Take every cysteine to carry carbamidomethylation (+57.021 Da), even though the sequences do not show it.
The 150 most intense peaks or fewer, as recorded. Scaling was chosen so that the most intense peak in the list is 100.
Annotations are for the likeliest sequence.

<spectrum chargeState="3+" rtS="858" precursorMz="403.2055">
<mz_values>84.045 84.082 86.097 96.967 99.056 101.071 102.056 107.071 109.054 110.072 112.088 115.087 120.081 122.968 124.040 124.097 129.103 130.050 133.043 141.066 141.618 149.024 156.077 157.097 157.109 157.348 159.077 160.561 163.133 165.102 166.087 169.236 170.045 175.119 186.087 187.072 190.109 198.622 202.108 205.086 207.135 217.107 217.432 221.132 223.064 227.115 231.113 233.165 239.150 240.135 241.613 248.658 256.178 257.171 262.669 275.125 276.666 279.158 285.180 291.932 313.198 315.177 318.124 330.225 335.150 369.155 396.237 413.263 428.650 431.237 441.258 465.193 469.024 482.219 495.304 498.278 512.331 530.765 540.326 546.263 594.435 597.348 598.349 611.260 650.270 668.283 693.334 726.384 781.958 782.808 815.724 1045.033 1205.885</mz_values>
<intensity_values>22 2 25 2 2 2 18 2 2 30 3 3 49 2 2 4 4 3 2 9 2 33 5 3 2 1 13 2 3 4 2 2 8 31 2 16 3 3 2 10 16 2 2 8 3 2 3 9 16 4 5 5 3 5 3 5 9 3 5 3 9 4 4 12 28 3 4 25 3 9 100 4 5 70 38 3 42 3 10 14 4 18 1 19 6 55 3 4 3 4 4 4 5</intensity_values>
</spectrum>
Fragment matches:
immonium E-H2O	84.045
immonium Q	101.071
immonium E	102.056
immonium R-NH3	112.088
immonium F	120.081
int. VG-CO	129.103
immonium C(cam)	133.043
int. VG	157.097
y1-H2O	157.109
int. GE-CO	159.077
y1	175.119
int. GQ	186.087
int. GE	187.072
b4++	221.132
b2-NH3	239.150
y3++	241.613
b2	256.178
b3	313.198
y2-NH3	318.124
y2	335.150
a4	413.263
b4	441.258
y3-NH3	465.193
y3	482.219
a5	512.331
b5	540.326
y9-NH3++	546.263
b6	597.348
b6 iso1	598.349
y4	611.260
y5-H2O	650.270
y5	668.283
b7	726.384
ID: VRGQVGEFCR
Probability: 99%
PTMs: only the fixed ones
Elemental formula: C50H82N18O15S
Theoretical neutral mass: 1206.5928 Da
Cleavages seen: 8 of 9
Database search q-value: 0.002
From protein: Serine hydroxymethyltransferase 2 (glyA2, Q9I138)
Position in protein: 402-411
Measured neutral mass: 1206.595 Da
Residues whose order the peaks leave open: V1-R2

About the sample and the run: The sample was taken from Pseudomonas aeruginosa. Proteins were subjected to digestion with trypsin. MS used: Q Exactive.